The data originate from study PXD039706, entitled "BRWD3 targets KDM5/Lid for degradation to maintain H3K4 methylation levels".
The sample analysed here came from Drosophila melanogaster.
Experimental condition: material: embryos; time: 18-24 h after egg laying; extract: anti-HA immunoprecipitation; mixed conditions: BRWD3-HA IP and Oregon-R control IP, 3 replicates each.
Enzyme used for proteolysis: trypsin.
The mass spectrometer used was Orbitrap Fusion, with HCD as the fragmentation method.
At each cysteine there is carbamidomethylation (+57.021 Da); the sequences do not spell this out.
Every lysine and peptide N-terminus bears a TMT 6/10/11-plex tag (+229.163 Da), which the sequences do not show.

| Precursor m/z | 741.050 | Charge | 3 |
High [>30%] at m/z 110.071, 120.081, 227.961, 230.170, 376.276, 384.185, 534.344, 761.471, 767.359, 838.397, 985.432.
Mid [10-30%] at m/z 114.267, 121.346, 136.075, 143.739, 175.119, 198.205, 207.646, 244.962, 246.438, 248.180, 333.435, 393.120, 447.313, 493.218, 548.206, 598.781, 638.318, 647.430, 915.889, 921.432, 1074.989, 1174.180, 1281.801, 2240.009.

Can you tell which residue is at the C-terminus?
Lysine, symbol K.

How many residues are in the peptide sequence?
It contains 15 residues.

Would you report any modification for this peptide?
Yes; oxidation on M6.

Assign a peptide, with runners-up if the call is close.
{"TFCEAM[+15.9949]FQSLNLSAK": 0.99}

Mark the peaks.
y_1 376.276
y_2 447.313
y_3 534.344
y_4 647.430
y_5 761.471
b_3 638.318
b_4 767.359
b_5 838.397
b_6 985.432
b_6-CH4SO 921.432
imm. F 120.081
tag ion 230.170

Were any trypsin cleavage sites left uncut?
Zero missed sites.

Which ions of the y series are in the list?
y1, y2, y3, y4 and y5.

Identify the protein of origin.
Myosin heavy chain 95F (jar, Q01989), residues 728 to 742.

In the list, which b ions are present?
b3, b4, b5 and b6.